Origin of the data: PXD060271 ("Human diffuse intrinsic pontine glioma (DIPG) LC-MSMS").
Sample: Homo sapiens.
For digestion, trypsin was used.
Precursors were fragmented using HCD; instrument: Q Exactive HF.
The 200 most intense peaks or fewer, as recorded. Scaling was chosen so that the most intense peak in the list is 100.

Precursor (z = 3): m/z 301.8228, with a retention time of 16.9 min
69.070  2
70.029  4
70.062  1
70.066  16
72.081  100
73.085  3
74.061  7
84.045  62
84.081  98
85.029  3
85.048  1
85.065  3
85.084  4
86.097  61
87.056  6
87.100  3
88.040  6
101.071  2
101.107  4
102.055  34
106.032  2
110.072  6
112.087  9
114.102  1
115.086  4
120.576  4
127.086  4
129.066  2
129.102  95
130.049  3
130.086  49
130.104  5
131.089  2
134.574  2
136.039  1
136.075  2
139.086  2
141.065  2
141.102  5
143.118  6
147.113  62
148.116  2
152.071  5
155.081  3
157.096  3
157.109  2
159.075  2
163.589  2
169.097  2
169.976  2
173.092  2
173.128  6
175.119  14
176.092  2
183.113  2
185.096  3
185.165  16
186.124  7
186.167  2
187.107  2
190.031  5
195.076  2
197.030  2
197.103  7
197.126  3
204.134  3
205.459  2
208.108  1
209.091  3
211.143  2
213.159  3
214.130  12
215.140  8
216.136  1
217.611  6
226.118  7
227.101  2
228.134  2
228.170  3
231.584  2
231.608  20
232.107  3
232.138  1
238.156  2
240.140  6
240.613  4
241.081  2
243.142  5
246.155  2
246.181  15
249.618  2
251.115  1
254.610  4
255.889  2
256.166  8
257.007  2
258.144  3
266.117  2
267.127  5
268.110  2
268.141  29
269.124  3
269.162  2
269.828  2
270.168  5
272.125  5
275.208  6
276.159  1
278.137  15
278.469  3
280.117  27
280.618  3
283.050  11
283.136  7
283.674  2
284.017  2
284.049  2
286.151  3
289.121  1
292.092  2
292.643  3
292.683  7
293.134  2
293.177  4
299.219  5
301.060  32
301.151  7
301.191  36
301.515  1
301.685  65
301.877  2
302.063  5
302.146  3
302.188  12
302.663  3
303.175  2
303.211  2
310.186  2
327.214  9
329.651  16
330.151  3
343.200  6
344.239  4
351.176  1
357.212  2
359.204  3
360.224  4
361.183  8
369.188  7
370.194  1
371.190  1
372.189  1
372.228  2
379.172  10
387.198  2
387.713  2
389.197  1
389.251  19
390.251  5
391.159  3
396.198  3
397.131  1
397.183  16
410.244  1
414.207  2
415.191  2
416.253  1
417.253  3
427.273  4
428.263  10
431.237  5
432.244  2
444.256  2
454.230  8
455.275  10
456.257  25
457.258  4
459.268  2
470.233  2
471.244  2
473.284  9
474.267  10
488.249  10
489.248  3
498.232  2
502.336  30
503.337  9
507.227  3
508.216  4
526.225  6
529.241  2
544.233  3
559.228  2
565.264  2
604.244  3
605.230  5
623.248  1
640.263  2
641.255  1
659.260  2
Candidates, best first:
#1 EREENVK	98%
PTMs: none
Molecular formula: C36H62N12O15
Calculated monoisotopic mass: 902.4458 Da
Neutral mass: 902.447 Da
Order not fixed by the main ion series: none
Ions assigned: 147.113 = y1 +K; 74.061 = y1²⁺; 246.181 = y2 +V; 360.224 = y3 +N; 387.713 = y6²⁺ +REE; 286.151 = b2 +ER; 415.191 = b3 +E; 544.233 = b4 +E; 379.172 = b6²⁺ +NV; 129.102 = y1-H2O; 130.086 = y1-NH3; 228.170 = y2-H2O; 343.200 = y3-NH3; 268.141 = b2-H2O; 269.124 = b2-NH3; 134.574 = b2-H2O²⁺; 397.183 = b3-H2O; 526.225 = b4-H2O; 640.263 = b5-H2O; 641.255 = b5-NH3; 102.055 = a1; 387.198 = a3; 72.081 = V immonium; 84.045 = E-H2O immonium; 84.081 = K-NH3 immonium; 87.056 = N immonium; 101.107 = K immonium; 112.087 = R-NH3 immonium; 73.085 = V immonium isotope; 85.048 = E-H2O immonium isotope; 130.104 = y1-H2O isotope; 131.089 = y1-NH3 isotope; 148.116 = y1 isotope